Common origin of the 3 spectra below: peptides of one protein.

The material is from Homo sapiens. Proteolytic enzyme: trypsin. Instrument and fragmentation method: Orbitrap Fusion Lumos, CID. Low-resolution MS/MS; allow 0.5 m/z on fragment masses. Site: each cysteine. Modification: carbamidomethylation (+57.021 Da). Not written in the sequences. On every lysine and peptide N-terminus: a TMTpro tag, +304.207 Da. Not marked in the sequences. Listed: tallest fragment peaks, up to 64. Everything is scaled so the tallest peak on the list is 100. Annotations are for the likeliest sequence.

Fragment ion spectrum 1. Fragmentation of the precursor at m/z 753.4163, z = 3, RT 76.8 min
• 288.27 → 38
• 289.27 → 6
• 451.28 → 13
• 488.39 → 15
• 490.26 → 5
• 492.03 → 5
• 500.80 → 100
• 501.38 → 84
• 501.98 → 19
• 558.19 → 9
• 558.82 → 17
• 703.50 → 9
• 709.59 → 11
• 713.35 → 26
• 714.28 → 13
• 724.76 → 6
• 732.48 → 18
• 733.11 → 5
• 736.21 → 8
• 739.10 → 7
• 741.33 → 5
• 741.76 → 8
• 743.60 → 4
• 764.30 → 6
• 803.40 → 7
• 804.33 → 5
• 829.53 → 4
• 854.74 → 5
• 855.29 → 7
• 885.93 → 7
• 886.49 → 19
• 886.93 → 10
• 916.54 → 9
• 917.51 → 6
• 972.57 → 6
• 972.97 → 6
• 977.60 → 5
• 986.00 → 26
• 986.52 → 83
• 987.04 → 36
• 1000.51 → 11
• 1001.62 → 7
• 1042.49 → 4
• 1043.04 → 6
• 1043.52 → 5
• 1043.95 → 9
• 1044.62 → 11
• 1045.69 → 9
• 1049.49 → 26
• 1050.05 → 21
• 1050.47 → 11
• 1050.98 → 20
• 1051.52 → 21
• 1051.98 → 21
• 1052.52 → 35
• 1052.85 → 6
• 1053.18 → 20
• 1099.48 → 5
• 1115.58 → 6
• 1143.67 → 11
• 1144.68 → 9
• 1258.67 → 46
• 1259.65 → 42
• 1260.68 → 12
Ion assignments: 288.27: y2, 488.39: y4, 490.26: b2, 500.80: y9++, 558.19: y10++, 713.35: y6-NH3, 714.28: y6-NH3 M+1, 732.48: b4, 803.40: b5, 885.93: b14++, 886.49: y7, 916.54: b6, 917.51: b6 M+1, 986.52: b16++, 1000.51: y9, 1001.62: y9 M+1, 1044.62: b7, 1045.69: b7 M+1, 1115.58: y10, 1143.67: b8, 1144.68: b8 M+1, 1258.67: b9, 1259.65: b9 M+1
Candidate peptides:
* GQLEALQVDGGRLEAELR	high, 99%

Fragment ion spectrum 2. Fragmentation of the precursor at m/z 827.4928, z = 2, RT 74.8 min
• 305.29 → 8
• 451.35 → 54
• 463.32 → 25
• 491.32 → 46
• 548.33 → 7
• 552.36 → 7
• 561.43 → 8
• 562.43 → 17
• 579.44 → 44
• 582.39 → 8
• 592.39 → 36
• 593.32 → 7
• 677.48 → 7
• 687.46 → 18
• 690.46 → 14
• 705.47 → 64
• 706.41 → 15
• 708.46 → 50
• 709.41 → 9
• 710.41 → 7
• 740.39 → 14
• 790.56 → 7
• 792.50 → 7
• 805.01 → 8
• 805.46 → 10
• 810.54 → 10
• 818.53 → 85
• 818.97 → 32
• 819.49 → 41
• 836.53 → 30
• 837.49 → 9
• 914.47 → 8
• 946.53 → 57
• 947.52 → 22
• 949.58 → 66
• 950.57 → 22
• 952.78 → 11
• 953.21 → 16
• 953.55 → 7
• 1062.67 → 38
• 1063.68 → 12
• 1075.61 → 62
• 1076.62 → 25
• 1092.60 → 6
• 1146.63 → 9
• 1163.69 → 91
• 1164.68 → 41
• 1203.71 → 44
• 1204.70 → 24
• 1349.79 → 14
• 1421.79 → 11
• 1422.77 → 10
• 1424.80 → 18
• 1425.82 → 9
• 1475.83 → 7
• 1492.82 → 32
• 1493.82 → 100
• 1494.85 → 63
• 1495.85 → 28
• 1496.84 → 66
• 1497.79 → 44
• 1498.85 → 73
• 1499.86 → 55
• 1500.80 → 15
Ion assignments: 451.35: y1, 463.32: a1, 491.32: b1, 561.43: y2-H2O, 562.43: y2-NH3, 579.44: y2, 582.39: y7++, 592.39: b2, 593.32: b2 M+1, 677.48: a3, 687.46: b3-H2O, 690.46: y3-H2O, 705.47: b3, 706.41: b3 M+1, 708.46: y3, 709.41: y3 M+1, 790.56: a4, 818.97: p-H2O++, 836.53: y4, 837.49: y4 M+1, 946.53: b5, 947.52: b5 M+1, 949.58: y5, 950.57: y5 M+1, 1062.67: y6, 1063.68: y6 M+1, 1075.61: b6, 1076.62: b6 M+1, 1146.63: y7-NH3, 1163.69: y7, 1164.68: y7 M+1, 1203.71: b7, 1204.70: b7 M+1
Candidate peptides:
* WTLLQEQK	high, 99%

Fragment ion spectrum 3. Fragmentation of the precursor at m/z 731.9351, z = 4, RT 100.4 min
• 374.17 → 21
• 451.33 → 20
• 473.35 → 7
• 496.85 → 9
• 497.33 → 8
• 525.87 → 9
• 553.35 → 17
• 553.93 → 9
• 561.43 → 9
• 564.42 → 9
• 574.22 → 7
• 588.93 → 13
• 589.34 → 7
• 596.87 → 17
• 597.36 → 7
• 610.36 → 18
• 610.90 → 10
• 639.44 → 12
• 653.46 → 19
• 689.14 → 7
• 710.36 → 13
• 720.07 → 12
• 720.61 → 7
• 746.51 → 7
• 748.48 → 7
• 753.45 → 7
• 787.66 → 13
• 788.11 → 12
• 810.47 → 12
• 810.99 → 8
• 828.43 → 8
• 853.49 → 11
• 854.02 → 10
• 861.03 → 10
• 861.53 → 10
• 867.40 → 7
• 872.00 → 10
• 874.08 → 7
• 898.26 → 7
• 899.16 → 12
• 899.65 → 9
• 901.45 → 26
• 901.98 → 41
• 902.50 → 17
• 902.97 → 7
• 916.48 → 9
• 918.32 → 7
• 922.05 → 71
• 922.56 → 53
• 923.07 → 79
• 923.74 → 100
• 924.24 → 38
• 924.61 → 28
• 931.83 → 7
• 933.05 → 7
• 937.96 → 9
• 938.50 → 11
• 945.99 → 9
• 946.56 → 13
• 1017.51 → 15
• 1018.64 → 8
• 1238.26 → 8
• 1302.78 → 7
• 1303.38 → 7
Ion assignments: 451.33: y1, 525.87: b4++, 561.43: b5++, 564.42: y2, 596.87: b6++, 610.36: y8++, 653.46: b7++, 689.14: b8++, 710.36: y10++, 748.48: y4, 753.45: b9++, 788.11: b17+++, 810.47: y12++, 853.49: b11++, 916.48: y6-H2O, 918.32: b12++, 938.50: y15++
Candidate peptides:
* AKLEAAIAEAEERGELALK	high, 99%

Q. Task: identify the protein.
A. Keratin, type II cytoskeletal 7 (KRT7, P08729).

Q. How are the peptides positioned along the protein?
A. WTLLQEQK (123-130), GQLEALQVDGGRLEAELR (150-167), AKLEAAIAEAEERGELALK (330-348).

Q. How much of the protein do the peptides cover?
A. 10% of the sequence (45 out of 469 residues).